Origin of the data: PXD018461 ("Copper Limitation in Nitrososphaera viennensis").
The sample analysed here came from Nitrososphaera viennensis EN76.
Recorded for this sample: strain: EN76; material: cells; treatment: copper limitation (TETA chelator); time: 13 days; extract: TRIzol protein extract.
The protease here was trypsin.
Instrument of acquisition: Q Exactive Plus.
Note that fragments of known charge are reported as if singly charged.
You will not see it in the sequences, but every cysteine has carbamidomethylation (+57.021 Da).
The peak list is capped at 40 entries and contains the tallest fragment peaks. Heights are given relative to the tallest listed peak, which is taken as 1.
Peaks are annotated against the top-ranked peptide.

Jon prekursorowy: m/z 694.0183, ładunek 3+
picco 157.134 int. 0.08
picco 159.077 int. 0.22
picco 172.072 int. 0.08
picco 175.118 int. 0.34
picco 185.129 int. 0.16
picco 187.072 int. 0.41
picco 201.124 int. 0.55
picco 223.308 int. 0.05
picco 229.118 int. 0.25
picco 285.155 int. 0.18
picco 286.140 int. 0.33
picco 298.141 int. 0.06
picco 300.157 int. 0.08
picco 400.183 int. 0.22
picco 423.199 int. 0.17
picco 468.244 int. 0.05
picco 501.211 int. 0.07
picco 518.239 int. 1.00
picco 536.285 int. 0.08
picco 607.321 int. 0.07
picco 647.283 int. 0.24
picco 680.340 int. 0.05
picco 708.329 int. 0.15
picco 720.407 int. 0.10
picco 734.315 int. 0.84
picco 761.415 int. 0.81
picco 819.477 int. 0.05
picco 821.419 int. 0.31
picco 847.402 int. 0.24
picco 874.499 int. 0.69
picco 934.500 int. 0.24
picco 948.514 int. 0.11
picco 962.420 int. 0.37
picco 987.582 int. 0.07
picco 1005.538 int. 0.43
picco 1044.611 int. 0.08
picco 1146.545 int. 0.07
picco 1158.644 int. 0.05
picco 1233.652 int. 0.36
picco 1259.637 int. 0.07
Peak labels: 518.239 is y4, 734.315 is y6, 201.124 is int. LS, 1005.538 is b10, 187.072 is b2, 962.420 is y8, 1233.652 is b12, 175.118 is y1, 286.140 is b3, 821.419 is b8, 229.118 is int. ID, 847.402 is y7, 647.283 is y5, 934.500 is b9, 159.077 is a2, 423.199 is int. IDGH, 185.129 is int. IA, 708.329 is b7, 157.134 is int. IA-CO, 300.157 is int. AID, 1146.545 is y10, 501.211 is y4-NH3, 1259.637 is y11, 680.340 is a7
Candidates:
1. DAVIDGHIIAIDLSEPMDR (prob. 99%)
Molecular formula: C89H146N24O31S; Error: +1.2 ppm; Bond coverage: 12 of 18; From protein: Uncharacterized protein (NVIE_013660, A0A060HJZ5); Residues: 146-164; Organism: Nitrososphaera viennensis